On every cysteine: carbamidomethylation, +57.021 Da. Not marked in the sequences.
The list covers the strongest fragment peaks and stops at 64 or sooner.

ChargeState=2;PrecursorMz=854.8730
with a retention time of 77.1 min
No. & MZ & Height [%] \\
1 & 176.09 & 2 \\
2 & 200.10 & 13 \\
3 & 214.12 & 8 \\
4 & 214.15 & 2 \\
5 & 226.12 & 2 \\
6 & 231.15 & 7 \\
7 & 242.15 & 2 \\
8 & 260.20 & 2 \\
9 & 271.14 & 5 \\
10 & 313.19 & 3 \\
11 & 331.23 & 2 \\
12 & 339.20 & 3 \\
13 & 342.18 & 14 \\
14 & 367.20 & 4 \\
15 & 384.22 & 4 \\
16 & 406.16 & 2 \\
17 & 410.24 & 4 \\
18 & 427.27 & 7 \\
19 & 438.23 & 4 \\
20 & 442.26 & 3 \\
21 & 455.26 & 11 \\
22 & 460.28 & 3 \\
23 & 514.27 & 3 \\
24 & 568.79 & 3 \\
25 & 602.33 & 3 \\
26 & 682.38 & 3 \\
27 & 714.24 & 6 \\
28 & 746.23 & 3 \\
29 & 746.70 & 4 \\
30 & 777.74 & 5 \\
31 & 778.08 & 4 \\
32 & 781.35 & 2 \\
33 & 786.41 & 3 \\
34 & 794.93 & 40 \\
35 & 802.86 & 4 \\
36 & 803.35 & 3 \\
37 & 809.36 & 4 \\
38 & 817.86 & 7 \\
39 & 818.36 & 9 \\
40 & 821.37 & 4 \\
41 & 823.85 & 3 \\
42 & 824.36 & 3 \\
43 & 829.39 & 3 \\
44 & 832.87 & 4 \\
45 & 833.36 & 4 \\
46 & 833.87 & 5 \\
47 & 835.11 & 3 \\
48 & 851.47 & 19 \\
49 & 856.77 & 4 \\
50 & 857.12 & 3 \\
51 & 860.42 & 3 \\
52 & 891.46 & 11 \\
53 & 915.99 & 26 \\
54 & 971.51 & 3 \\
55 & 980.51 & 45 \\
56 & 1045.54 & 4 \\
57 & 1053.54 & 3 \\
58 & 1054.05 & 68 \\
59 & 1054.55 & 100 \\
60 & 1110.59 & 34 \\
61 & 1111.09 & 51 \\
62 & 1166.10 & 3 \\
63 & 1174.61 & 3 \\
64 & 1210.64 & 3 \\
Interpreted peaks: no assignments
First choice: no peptide assigned
Neutral mass: 1707.731 Da

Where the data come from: This sample is of Synechocystis sp. PCC 6803 substr. GT-S origin. Conditions of this sample: treatment: BS3 chemical cross-linking. The proteins had been digested by trypsin. The instrument was Q Exactive HF.